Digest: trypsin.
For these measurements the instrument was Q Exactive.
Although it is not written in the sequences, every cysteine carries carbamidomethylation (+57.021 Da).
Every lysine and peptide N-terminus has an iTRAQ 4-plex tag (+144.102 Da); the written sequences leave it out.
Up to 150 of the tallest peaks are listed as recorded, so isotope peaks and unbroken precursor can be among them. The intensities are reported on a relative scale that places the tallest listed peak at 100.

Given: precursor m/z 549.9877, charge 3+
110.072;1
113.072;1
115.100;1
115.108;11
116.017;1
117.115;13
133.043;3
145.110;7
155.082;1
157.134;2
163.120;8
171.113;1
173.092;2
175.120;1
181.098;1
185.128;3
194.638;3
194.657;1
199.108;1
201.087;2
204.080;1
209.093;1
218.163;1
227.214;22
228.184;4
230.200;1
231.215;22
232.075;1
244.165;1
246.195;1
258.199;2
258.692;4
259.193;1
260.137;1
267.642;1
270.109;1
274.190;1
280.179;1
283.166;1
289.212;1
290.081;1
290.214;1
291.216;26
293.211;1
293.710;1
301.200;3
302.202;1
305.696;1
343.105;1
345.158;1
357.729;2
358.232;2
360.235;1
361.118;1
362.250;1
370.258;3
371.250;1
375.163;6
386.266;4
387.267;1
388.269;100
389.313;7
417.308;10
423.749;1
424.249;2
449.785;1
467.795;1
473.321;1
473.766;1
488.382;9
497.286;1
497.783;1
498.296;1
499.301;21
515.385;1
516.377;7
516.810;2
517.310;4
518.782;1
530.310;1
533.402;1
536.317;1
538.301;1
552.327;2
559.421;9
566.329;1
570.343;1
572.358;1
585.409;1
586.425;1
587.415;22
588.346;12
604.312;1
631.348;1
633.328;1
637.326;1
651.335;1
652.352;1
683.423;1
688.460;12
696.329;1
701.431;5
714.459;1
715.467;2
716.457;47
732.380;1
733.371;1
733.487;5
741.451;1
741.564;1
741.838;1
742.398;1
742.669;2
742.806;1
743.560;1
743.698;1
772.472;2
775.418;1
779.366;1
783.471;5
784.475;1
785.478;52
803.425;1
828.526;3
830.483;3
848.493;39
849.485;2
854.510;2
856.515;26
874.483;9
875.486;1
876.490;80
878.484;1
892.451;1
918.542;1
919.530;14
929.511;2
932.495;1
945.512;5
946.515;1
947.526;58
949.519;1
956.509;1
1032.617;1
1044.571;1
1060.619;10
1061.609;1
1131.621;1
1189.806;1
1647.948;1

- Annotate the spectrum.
    291.216 y1 +K
  388.269 y2 +P
  194.638 y2^2
  517.310 y3 +E
  588.346 y4 +A
  701.431 y5 +L
  772.472 y6 +A
  932.495 y7 +C
  417.308 b1 +K
  516.377 b2 +V
  258.692 b2^2
  587.415 b3 +A
  716.457 b4 +E
  876.490 b5 +C
  947.526 b6 +A
  1060.619 b7 +L
  566.329 b8^2 +A
  274.190 y1-17
  370.258 y2-18
  499.301 y3-18
  570.343 y4-18
  683.423 y5-18
  929.511 b6-18
  389.313 a1
  488.382 a2
  559.421 a3
  688.460 a4
  848.493 a5
  919.530 a6
  1032.617 a7
  1647.948 precursor
  157.134 AL-28 internal
  171.113 VA internal
  173.092 AE-28 internal
  185.128 AL internal
  201.087 AE internal
  204.080 CA-28 internal
  232.075 CA internal
  290.081 EC internal
  343.105 AEC-18 internal
  345.158 CAL internal
  361.118 AEC internal
  133.043 C(cam) immonium
  145.110 intact tag
  115.108 reporter ion
  117.115 reporter ion
  259.193 b2^2 isotope

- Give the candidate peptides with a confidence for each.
  1. KVAECALAEPK [99%]

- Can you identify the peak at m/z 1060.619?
  The ion observed at m/z 1060.619 is b7. It represents the first 7 residues (KVAECAL), charge 1+.

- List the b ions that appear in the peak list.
  b1, b2, b3, b4, b5, b6, b7 and b8.

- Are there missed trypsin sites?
  Yes, 1: after K1.